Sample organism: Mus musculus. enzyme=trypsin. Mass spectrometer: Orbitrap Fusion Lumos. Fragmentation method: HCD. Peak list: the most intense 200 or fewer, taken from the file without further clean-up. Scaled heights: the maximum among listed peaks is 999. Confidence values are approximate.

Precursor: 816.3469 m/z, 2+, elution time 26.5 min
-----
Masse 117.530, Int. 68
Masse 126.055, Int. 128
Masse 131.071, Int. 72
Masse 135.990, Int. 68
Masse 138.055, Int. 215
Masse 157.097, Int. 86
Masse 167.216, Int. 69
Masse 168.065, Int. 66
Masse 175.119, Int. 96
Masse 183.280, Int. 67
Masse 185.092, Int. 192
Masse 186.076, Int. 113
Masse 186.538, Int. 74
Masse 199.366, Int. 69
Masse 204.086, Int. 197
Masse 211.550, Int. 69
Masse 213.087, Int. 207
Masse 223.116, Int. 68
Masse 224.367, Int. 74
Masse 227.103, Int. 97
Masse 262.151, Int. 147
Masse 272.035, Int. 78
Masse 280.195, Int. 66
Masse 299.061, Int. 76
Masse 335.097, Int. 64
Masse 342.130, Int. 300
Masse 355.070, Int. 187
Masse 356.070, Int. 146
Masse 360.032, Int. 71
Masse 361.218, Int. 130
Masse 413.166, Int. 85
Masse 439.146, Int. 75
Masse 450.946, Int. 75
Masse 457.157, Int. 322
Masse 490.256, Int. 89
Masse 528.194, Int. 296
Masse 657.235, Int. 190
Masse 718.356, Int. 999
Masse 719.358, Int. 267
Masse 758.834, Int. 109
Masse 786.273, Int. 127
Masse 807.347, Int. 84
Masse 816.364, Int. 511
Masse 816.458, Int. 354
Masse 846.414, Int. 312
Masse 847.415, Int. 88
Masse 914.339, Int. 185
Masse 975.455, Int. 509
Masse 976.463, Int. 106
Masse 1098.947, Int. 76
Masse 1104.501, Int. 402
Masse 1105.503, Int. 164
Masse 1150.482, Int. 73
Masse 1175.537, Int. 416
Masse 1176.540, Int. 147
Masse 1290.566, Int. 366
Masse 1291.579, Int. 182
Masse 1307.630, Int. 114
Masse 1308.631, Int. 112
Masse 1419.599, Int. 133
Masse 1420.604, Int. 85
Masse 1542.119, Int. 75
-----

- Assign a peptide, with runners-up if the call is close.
  DPEDAEEQPMEVSR [secure]

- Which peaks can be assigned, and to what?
  y6 at 718.356; y8 at 975.455; y10 at 1175.537; y9 at 1104.501; y11 at 1290.566; b4 at 457.157; y7 at 846.414; b3 at 342.130; b5 at 528.194; y6 M+1 at 719.358; b2 at 213.087; a2 at 185.092; b6 at 657.235; b8 at 914.339; y11 M+1 at 1291.579; y9 M+1 at 1105.503; y2 at 262.151; y10 M+1 at 1176.540; y12 at 1419.599; y3 at 361.218; b7 at 786.273; y13²⁺ at 758.834; y8 M+1 at 976.463; int(PE) at 227.103; y1 at 175.119; y7 M+1 at 847.415; int(PEDA) at 413.166; y12 M+1 at 1420.604; p-H2O²⁺ at 807.347; b4-H2O at 439.146

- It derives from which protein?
  Condensin-2 complex subunit H2 (Ncaph2, Q8BSP2), residues 219 to 232.

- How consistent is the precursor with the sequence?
  Calc. m/z 816.3463, error +0.7 ppm.

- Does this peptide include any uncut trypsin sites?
  Count: 0.

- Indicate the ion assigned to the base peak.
  The peak at m/z 718.356 is assigned to y6, which represents the last 6 residues (PMEVSR), charge 1+.